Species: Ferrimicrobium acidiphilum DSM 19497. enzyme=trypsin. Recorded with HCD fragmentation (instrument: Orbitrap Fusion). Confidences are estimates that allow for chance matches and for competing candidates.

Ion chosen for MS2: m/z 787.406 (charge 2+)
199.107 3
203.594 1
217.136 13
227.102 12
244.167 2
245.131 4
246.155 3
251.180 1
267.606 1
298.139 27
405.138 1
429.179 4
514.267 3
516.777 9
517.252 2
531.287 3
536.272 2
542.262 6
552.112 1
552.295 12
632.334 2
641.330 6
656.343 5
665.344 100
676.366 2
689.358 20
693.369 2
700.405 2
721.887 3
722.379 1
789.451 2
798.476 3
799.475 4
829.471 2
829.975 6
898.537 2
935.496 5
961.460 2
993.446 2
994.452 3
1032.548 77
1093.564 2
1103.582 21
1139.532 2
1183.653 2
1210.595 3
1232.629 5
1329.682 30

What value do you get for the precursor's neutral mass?
It is 1572.797 Da, since (m/z − 1.00728) × 2 gives that value.

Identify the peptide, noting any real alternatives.
MIPEAPFVGTGVEAR
ID confidence: near certain

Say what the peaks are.
199.107 int PE-CO | 217.136 a2 | 227.102 int PE | 245.131 b2 | 246.155 y2 | 298.139 int PEA | 514.267 y5-NH3 | 516.777 y10++ | 531.287 y5 | 542.262 b5 | 552.295 y11++ | 632.334 y6 | 641.330 int PEAPFV | 656.343 y13-H2O++ | 665.344 y13++ | 689.358 y7 | 721.887 y14++ | 935.496 y9 | 1032.548 y10 | 1103.582 y11 | 1232.629 y12 | 1329.682 y13

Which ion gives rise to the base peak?
What appears at m/z 665.344 is y13++, namely the last 13 residues (PEAPFVGTGVEAR), charge 2+.

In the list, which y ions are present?
y2, y5, y6, y7, y9, y10, y11, y12, y13 and y14.

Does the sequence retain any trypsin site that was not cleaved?
Zero.

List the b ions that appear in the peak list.
b2 and b5.